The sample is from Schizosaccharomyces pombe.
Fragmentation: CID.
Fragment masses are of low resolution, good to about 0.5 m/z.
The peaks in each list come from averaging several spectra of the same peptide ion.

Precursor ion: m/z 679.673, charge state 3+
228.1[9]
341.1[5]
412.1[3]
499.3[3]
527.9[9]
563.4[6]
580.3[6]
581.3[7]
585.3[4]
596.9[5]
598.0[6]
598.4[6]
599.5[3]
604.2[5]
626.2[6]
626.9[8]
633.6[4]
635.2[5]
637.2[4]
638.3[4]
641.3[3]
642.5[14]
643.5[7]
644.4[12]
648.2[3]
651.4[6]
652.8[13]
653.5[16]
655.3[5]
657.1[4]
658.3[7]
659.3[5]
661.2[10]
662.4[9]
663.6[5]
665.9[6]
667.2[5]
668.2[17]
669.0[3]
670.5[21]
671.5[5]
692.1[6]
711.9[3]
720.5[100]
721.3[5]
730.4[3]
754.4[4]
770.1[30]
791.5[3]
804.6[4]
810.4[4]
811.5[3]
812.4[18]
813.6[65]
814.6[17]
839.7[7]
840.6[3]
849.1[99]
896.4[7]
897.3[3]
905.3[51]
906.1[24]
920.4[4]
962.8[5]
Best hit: LNIASVGVNDYHVEYSTR
Posterior probability: 99%
PTMs: none | Calculated mass: 2035.9963 Da | Intensity explained: 53% | Bond coverage: 7 of 17 | Taxon: Schizosaccharomyces pombe | Residues the ladder does not order: L1-N2, G7-N9, Y11-R18
Ion assignments: b2 228.1 | b3 341.1 | b5 499.3 | y8++ 527.9 | b6-H2O 580.3 | y9++ 585.3 | b6 598.4 | y10++ or b12++ 642.5 | y12++ 720.5 | y13++ 770.1 | y14++ 813.6 | y15++ 849.1 | y16++ 905.3